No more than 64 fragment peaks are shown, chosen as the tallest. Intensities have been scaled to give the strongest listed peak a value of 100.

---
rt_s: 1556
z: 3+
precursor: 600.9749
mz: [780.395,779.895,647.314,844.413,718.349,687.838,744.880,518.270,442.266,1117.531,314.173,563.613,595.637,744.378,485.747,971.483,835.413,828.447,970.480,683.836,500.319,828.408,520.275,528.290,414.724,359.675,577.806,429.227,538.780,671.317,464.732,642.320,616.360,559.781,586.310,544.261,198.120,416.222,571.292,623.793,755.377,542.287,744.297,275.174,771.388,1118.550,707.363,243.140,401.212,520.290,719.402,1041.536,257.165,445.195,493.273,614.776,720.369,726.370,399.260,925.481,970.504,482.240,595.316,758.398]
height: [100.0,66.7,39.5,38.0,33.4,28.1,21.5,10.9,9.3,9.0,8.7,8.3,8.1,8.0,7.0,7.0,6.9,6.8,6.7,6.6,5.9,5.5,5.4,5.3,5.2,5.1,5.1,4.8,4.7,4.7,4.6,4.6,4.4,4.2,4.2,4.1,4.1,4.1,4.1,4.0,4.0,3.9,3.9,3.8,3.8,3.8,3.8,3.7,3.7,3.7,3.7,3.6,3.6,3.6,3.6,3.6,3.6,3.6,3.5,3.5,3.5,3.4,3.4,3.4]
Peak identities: y4 = 518.270; y5 = 647.314; y6 = 718.349; y6^2 = 359.675; y7^2 = 416.222; y11 = 1117.531; y12^2 = 623.793; y13^2 = 687.838; y14^2 = 744.378; y15^2 = 779.895; y16^2 = 844.413; b3 = 314.173; b10 = 970.480; b10^2 = 485.747; b11^2 = 542.287; b12^2 = 577.806; b13^2 = 642.320; y8-H2O^2 = 464.732; y12-H2O^2 = 614.776; y15-NH3^2 = 771.388; y16-H2O^2 = 835.413; int(EALK) = 442.266; y15^2 iso1 = 780.395; b10 iso1 = 971.483
Best hit: LEALKEGGGS[Formyl]LAEYHAK (confidence 85%)
Modified residues: formylation on S10
Formula: C79H125N21O27
Calculated monoisotopic mass: 1799.9054 Da
Precursor mass error: -1.4 ppm
Cleavages seen: 10 of 16
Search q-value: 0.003
Protein match: Apolipoprotein A-I (APOA1, P15497)
Species: Bos taurus
Observed mass: 1799.903 Da
Residues the ladder does not order: G7-S10, Y14-K17

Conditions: Material from Bos taurus was analysed. Digestion of the proteins employed trypsin. Acquisition was done on timsTOF Pro.